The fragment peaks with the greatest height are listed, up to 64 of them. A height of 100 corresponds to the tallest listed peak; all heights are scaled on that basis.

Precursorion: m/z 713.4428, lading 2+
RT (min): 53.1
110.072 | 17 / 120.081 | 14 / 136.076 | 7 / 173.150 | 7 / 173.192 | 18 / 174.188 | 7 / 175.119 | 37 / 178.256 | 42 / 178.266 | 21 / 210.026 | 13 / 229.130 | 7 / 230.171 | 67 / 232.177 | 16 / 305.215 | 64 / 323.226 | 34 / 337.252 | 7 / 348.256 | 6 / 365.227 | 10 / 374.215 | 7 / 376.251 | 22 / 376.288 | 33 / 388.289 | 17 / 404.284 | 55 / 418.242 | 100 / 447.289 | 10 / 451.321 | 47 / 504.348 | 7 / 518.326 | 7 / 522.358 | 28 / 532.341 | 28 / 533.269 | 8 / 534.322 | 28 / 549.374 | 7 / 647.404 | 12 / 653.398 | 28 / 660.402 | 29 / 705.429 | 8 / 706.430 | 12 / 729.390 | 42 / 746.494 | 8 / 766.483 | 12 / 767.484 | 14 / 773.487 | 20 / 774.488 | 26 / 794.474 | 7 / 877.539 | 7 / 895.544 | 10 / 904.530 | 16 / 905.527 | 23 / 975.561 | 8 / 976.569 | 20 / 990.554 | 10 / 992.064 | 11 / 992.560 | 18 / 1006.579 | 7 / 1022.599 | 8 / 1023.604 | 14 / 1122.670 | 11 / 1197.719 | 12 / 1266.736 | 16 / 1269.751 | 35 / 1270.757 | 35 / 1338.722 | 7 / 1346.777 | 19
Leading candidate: [+304.2071]-VQQLMAK[+304.2071] (secure)
Mass error: +2.8 ppm; Bond coverage: 6 of 6; Protein match: Eukaryotic translation initiation factor 4 gamma 1 (Eif4g1, Q6NZJ6); Protein positions: 1024-1030; Organism: Mus musculus
Explained peaks: 451.321 = y1 | 522.358 = y2 | 653.398 = y3 | 766.483 = y4 | 1022.599 = y6 | 404.284 = b1 | 532.341 = b2 | 660.402 = b3 | 773.487 = b4 | 904.530 = b5 | 975.561 = b6 | 376.288 = a1 | 504.348 = a2 | 305.215 = tag ion
Probable second peptide in the scan: [+304.2071]-AASIFGGAK[+304.2071]PVDTAAR, charge 3, m/z 714.08; its peaks: 175.119 = y1 | 418.242 = y4 | 447.289 = b2 | 533.269 = y5 | 534.322 = b3 | 647.404 = b4 | 729.390 = y7 | 794.474 = b5 | 1346.777 = y11

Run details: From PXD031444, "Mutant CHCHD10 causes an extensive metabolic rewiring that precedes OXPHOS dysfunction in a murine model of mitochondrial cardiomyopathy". Sample source (organism): Mus musculus. Conditions of this sample: material: heart. Enzyme used for proteolysis: trypsin. Spectra from Orbitrap Fusion Lumos, fragmentation method HCD.